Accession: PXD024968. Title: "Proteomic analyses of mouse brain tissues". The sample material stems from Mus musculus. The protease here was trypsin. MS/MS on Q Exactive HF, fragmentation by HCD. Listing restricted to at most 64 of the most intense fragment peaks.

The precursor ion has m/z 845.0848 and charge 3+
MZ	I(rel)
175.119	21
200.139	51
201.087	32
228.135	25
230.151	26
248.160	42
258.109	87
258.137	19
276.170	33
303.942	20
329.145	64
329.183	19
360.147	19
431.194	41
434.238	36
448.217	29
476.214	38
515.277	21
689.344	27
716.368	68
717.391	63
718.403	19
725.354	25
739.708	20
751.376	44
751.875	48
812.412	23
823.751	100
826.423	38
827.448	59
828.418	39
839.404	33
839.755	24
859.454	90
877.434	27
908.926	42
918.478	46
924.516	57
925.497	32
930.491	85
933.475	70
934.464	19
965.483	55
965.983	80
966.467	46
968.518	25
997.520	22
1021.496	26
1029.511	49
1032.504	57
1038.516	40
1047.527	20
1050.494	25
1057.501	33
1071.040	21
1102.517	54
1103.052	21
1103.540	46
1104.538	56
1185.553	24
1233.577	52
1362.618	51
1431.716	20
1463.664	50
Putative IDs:
1. AGEAFKLEADVSGRPPPTM[Oxidation]EWTK (prob. 0.90)
PTMs: oxidation on M19
Calculated monoisotopic mass: 2532.2319 Da
Intensity explained: 48%
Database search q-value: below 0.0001
From protein: Titin (Ttn, A2ASS6)
Residues: 23264-23286
Species: Mus musculus
Measured neutral mass: 2532.233 Da
Order not shown by the fragments: A1-E3, E8-D10, V11-R14, P15-E20, T22-K23
Labelled peaks: parent-CH4SO³⁺ = 823.751, b3 = 258.109, y17²⁺ isotope = 965.983, y17-CH4SO²⁺ = 933.475, b14²⁺ = 716.368, b4 = 329.145, b7 = 717.391, b10 = 1032.504, y17²⁺ = 965.483, y9 = 1102.517, y18²⁺ = 1029.511, y13²⁺ isotope = 751.875, y13²⁺ = 751.376, y2 = 248.160, y16²⁺ = 908.926, b8-H2O = 828.418, b5 = 476.214, y3 = 434.238, parent-NH3³⁺ = 839.404, a5 = 448.217, y2-H2O = 230.151, b20²⁺ = 1050.494, b22-NH3²⁺ = 1185.553, y18-CH4SO²⁺ = 997.520, y19²⁺ = 1103.052, b14 = 1431.716